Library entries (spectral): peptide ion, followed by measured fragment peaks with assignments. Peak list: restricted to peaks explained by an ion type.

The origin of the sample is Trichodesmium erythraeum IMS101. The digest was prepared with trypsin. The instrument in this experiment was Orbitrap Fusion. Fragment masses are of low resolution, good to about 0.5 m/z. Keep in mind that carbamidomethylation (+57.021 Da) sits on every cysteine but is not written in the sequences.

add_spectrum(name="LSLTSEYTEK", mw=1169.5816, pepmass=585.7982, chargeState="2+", ms2=[(136.07, 8, "immonium Y"), (147.18, 10, "y1"), (173.18, 44, "a2"), (183.10, 9, "b2-H2O"), (201.14, 33, "b2"), (258.16, 14, "y2-H2O"), (276.19, 13, "y2"), (296.17, 15, "b3-H2O"), (377.19, 31, "y3"), (378.15, 6, "y3 M+1"), (387.21, 4, "a4"), (415.24, 4, "b4"), (520.27, 9, "y9-H2O++"), (522.25, 10, "y4-H2O"), (540.25, 37, "y4"), (541.22, 10, "y4 M+1"), (669.35, 15, "y5"), (670.16, 5, "y5 M+1"), (738.30, 5, "y6-H2O"), (756.36, 77, "y6"), (757.30, 25, "y6 M+1"), (839.30, 10, "y7-H2O"), (857.37, 100, "y7"), (970.44, 42, "y8"), (971.48, 22, "y8 M+1"), (1039.49, 12, "y9-H2O"), (1057.45, 47, "y9"), (1058.44, 27, "y9 M+1")])
Conf.: 0.99

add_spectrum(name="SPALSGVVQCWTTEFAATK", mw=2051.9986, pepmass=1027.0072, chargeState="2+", ms2=[(129.12, 9, "y1-H2O"), (157.07, 15, "a2"), (185.12, 31, "b2"), (238.09, 15, "b3-H2O"), (248.12, 13, "y2"), (256.14, 100, "b3"), (319.15, 11, "y3"), (341.20, 16, "a4"), (351.16, 17, "b4-H2O"), (369.16, 28, "b4"), (390.20, 18, "y4"), (438.20, 11, "b5-H2O"), (456.24, 8, "b5"), (495.23, 16, "b6-H2O"), (513.29, 30, "b6"), (514.18, 13, "b6 M+1"), (537.29, 31, "y5"), (584.33, 31, "a7"), (594.27, 23, "b7-H2O"), (612.38, 25, "b7"), (666.31, 16, "y6"), (711.36, 11, "b8"), (767.37, 25, "y7"), (768.32, 16, "y7 M+1"), (839.41, 12, "b9"), (868.42, 21, "y8"), (869.26, 11, "y8 M+1"), (1054.43, 15, "y9"), (1055.51, 10, "y9 M+1"), (1214.52, 27, "y10"), (1215.49, 12, "y10 M+1"), (1342.63, 18, "y11"), (1343.51, 14, "y11 M+1"), (1441.61, 23, "y12"), (1442.64, 15, "y12 M+1"), (1597.76, 15, "y14")])
Conf.: 0.99

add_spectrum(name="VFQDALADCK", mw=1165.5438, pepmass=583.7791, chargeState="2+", ms2=[(219.49, 89, "a2"), (247.43, 18, "b2"), (307.36, 100, "y2"), (347.31, 8, "a3"), (375.37, 4, "b3"), (404.31, 6, "y3-H2O"), (422.33, 45, "y3"), (423.29, 7, "y3 M+1"), (451.80, 14, "y8-H2O++"), (462.28, 5, "a4"), (475.29, 5, "y4-H2O"), (490.35, 3, "b4"), (493.30, 64, "y4"), (494.29, 11, "y4 M+1"), (588.34, 2, "y5-H2O"), (606.36, 39, "y5"), (607.34, 10, "y5 M+1"), (677.38, 48, "y6"), (678.35, 12, "y6 M+1"), (774.34, 6, "y7-H2O"), (792.41, 85, "y7"), (793.34, 26, "y7 M+1"), (902.44, 14, "y8-H2O"), (920.41, 30, "y8"), (921.40, 13, "y8 M+1"), (1067.45, 15, "y9"), (1068.46, 8, "y9 M+1")])
Conf.: 0.99